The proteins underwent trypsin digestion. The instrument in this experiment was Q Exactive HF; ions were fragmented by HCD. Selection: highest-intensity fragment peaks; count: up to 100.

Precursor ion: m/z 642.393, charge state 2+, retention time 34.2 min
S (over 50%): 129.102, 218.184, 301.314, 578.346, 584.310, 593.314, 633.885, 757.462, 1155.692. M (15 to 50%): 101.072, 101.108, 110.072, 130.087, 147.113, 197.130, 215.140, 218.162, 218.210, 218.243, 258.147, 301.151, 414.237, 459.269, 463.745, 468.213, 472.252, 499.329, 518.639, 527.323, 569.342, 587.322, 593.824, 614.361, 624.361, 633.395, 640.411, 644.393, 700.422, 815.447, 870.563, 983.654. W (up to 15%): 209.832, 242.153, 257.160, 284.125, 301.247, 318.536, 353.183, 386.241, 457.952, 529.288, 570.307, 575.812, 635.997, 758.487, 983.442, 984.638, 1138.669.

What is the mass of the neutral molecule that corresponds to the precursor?
The neutral mass is 1282.771 Da, from (m/z − 1.00728) × 2.

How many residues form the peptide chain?
Number of residues: 11.

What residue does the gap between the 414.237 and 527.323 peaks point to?
For a gap of 113.086, the match is leucine or isoleucine (L/I), with residue mass 113.084.

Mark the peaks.
147.113 y1, 644.393 y5, 757.462 y6, 870.563 y7, 983.654 y8, 1155.692 y10, 578.346 y10²⁺, 301.151 b3, 414.237 b4, 527.323 b5, 640.411 b6, 569.342 b10²⁺, 129.102 y1-H2O, 130.087 y1-NH3, 257.160 y2-H2O, 258.147 y2-NH3, 1138.669 y10-NH3, 284.125 b3-NH3, 101.108 a1, 386.241 a4, 499.329 a5, 633.395 prec-H2O²⁺, 633.885 prec-NH3²⁺, 101.072 immonium Q

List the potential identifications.
- KGDLLLNRVQK (near certain, 99%)

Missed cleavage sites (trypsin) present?
Count: 2. Location: after K1 and R8.

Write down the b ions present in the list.
b3, b4, b5, b6 and b10.